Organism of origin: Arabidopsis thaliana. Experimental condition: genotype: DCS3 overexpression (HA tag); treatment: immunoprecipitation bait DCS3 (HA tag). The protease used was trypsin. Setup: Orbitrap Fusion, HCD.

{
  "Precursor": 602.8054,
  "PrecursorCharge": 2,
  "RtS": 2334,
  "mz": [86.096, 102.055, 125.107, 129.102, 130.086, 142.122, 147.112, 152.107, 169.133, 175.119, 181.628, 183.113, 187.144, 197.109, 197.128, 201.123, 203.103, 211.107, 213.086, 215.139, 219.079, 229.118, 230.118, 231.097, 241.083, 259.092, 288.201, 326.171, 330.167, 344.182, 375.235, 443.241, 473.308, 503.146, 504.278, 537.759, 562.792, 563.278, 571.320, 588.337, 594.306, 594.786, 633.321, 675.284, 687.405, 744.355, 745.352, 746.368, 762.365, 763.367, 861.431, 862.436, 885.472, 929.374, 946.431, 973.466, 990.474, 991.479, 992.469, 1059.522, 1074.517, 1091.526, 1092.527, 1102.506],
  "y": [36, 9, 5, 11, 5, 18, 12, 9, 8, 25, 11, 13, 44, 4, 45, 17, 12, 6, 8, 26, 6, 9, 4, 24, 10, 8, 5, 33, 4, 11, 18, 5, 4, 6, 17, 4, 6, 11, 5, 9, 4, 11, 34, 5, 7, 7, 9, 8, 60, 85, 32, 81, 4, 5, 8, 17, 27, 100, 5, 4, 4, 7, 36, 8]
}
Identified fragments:
175.12: y1 +R
288.20: y2 +I
375.24: y3 +S
504.28: y4 +E
633.32: y5 +E
762.37: y6 +E
861.43: y7 +V
990.47: y8 +E
1091.53: y9 +T
215.14: b2 +LT
344.18: b3 +E
744.36: y6-H2O
197.13: b2-H2O
326.17: b3-H2O
187.14: a2
183.11: int(SI-H2O)
201.12: int(SI)
203.10: int(TE-CO)
211.11: int(EV-H2O)
213.09: int(TE-H2O)
229.12: int(EV)
231.10: int(TE)
241.08: int(EE-H2O)
259.09: int(EE)
330.17: int(TEV)
86.10: immonium L/I
102.06: immonium E
Match: LTEVEEESIR (confidence 0.99)
Mass error: -1.7 ppm